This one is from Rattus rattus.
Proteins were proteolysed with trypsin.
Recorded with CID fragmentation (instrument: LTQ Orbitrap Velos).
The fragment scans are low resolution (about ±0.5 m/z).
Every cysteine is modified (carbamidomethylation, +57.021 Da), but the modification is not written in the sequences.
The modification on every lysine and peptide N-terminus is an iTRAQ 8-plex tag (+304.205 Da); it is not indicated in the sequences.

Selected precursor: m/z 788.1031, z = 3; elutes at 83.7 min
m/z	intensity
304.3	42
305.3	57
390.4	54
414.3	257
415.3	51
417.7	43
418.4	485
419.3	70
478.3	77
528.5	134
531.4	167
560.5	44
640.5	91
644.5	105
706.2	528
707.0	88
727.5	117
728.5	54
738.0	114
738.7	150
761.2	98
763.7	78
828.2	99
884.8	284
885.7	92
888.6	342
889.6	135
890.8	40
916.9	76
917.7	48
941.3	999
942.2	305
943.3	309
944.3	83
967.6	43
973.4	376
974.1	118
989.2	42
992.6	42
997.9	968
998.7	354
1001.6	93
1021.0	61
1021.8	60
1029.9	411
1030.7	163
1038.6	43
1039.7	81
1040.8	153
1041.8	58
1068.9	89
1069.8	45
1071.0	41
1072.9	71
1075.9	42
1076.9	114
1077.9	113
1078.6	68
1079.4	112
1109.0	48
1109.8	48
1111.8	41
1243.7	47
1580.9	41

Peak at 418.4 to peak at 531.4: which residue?
Observed 113.0, residue mass 113.1, matched to leucine or isoleucine (L/I).

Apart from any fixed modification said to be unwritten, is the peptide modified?
Yes, report oxidation on M17.

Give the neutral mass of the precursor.
2361.287 Da = 3 × (m/z − 1.00728).

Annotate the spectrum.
{"305.3": "y2-17", "390.4": "a1", "418.4": "b1", "419.3": "b1 isotope", "478.3": "y4", "531.4": "b2", "560.5": "y10^2+", "644.5": "b3", "738.0": "y13^2+", "888.6": "b5", "889.6": "b5 isotope", "916.9": "y16^2+", "943.3": "b14^2+", "973.4": "y17^2+", "992.6": "b15^2+", "1001.6": "b6", "1021.0": "b16^2+", "1243.7": "b8"}

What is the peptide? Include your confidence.
IIIEDLLEATRSPEVGM[+15.9949]R 99%